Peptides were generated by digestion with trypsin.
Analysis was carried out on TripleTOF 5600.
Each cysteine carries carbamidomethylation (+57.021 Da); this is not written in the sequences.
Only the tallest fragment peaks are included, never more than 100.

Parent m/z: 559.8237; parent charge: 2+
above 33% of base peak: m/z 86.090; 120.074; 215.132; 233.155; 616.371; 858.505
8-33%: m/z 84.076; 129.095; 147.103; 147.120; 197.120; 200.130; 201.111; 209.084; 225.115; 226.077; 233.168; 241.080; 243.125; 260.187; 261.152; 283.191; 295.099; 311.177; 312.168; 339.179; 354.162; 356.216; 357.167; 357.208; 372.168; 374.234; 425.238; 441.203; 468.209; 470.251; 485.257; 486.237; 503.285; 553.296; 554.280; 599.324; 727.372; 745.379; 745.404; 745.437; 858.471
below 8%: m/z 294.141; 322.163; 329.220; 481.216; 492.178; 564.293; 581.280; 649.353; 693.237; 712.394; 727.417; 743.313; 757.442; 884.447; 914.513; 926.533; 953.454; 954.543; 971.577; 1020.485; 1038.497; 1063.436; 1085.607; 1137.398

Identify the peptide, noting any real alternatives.
FLIELENLK
Confidence: near certain, 99%

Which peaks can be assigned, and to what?
* 858.51 = y(7)
* 616.37 = b(5)
* 374.23 = y(3)
* 233.17 = a(2)
* 357.21 = y(3)-NH3
* 503.29 = b(4)
* 745.40 = b(6)
* 971.58 = y(8)
* 954.54 = b(8)-H2O

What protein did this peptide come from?
Global transcriptional regulator CodY (codY, P39779), residues 249 to 257.